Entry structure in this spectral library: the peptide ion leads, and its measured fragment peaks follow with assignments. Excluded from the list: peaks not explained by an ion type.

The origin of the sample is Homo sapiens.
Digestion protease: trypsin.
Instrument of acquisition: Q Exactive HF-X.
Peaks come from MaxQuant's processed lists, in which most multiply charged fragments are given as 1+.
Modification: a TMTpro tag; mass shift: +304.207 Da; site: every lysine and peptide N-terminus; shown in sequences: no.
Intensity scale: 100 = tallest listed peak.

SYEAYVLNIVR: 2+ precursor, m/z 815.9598
112.087	3	R-NH3 immonium
136.076	24	Y immonium
158.093	7	y1-NH3
175.119	49	y1
257.161	9	y2-NH3
274.187	6	y2
305.214	10	intact tag
327.203	5	internal VLN
341.218	3	internal LNI
364.150	8	internal YEA
364.251	4	a1
387.271	8	y3
392.247	13	b1
484.288	9	y4-NH3
501.314	6	y4
527.316	3	a2
555.308	3	b2
614.399	5	y5
684.354	16	b3
713.468	4	y6
755.390	29	b4
876.531	7	y7
890.459	5	a5
918.453	48	b5
947.568	35	y8
1017.522	33	b6
1076.610	12	y9
1130.608	8	b7
1239.673	15	y10
1244.649	9	b8
1630.913	100	p
Estimated confidence: 99%

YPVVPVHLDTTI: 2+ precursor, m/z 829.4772
110.072	100	H immonium
136.076	6	Y immonium
169.134	7	internal PV-CO
197.129	8	internal PV
223.156	8	internal HL-CO
229.119	3	internal LD
251.150	14	internal HL
296.197	6	internal PVV
305.214	15	intact tag
334.188	12	internal PVH
366.178	11	internal HLD
440.283	16	a1
447.272	4	internal PVHL
468.278	58	b1
562.299	11	internal PVHLD
565.332	3	b2
629.377	3	internal PVVPVH
636.404	8	a3
663.346	3	internal PVHLDT
664.400	40	b3
699.368	7	y6
735.475	8	a4
763.469	64	b4
895.489	7	y8
931.595	4	a6
959.590	33	b6
1068.655	3	a7
1096.649	8	b7
1190.681	3	y11
1324.760	7	b9
Estimated confidence: 99%